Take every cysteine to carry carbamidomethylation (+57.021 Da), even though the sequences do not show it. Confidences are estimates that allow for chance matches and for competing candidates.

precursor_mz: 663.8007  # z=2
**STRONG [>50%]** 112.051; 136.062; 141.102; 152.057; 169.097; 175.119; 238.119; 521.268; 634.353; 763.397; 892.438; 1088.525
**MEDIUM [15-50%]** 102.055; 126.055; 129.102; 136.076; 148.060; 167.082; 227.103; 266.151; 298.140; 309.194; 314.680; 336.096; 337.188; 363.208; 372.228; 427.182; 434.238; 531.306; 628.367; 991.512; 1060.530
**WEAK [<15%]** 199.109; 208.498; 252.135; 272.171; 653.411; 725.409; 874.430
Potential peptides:
1. APS(ph)VEELSSTAR - 99%
Modifications: phosphorylation on S3
Precursor mass error: +0.3 ppm
From protein: Uncharacterized protein (NCU16776, V5IM14)
Protein positions: 99-110
Order not fixed by the main ion series: A1-P2, S9-A11
Peak labels:
102.055  immonium E
141.102  a2
169.097  b2
175.119  y1
238.119  b3-H3PO4
336.096  b3
337.188  b4-H3PO4
434.238  y4
521.268  y5
634.353  y6
763.397  y7
874.430  y8-H2O
892.438  y8
991.512  y9
1060.530  y10-H3PO4

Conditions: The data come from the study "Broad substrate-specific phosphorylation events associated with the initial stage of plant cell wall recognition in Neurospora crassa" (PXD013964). The sample was obtained from Neurospora crassa. Sample details: strain: FGSC 2489; genotype: wild type; medium: Vogel's salts, pre-grown on 2% sucrose; treatment: D-glucose; dose: 2 mM; time: 2 minute; extract: IMAC phosphopeptide enrichment. Digestion: trypsin. Spectrometer: Q Exactive.